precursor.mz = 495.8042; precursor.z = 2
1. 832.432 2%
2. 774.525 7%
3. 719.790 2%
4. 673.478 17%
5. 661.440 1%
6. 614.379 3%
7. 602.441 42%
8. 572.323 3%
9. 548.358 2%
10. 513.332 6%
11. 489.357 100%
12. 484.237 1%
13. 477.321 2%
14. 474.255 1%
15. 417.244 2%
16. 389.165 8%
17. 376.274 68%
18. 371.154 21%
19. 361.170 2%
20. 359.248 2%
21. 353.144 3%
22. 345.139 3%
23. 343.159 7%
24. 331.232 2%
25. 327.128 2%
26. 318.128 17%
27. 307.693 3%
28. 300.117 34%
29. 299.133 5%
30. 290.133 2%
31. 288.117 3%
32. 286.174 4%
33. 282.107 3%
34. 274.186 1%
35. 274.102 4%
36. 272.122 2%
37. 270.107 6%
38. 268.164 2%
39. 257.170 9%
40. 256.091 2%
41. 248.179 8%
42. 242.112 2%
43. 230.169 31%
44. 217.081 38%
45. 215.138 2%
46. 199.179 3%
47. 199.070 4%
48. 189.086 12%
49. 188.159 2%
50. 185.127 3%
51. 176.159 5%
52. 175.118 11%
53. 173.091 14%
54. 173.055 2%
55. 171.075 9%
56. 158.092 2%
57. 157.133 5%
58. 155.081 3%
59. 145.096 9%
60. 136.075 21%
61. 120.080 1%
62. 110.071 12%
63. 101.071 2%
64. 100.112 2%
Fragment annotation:
  489.357 y(2)
  376.274 y(1)
  602.441 y(3)
  217.081 b(2)
  300.117 b(3)-H2O
  230.169 tag ion
  371.154 b(4)-H2O
  673.478 y(4)
  318.128 b(3)
  173.091 int. TA
  189.086 a(2)
  145.096 int. TA-CO
  389.165 b(4)
  774.525 y(5)
  270.107 int. DTA-H2O
  157.133 int. AI-CO
  199.070 b(2)-H2O
  286.174 int. TAI
  288.117 int. DTA
  155.081 int. TA-H2O
  185.127 int. AI
  268.164 int. TAI-H2O
  361.170 a(4)
  359.248 y(1)-NH3
  290.133 a(3)
  484.237 b(5)-H2O
Proposed peptides: {"TDTAILK(tmt)": 0.98}
Mods: a TMT 6/10/11-plex tag on K7
Error: -2.2 ppm
Bond coverage: 5 of 6
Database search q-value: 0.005
From protein: MHD domain-containing protein (NEMVEDRAFT_v1g102934, A7S370)
Protein positions: 124-130
Organism: Nematostella vectensis

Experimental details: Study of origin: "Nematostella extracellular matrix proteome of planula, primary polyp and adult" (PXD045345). Origin (species): Nematostella vectensis. Experimental condition: material: decellularized mesoglea (extracellular matrix). Enzymatic digestion was performed using trypsin. The spectra were recorded on Q Exactive.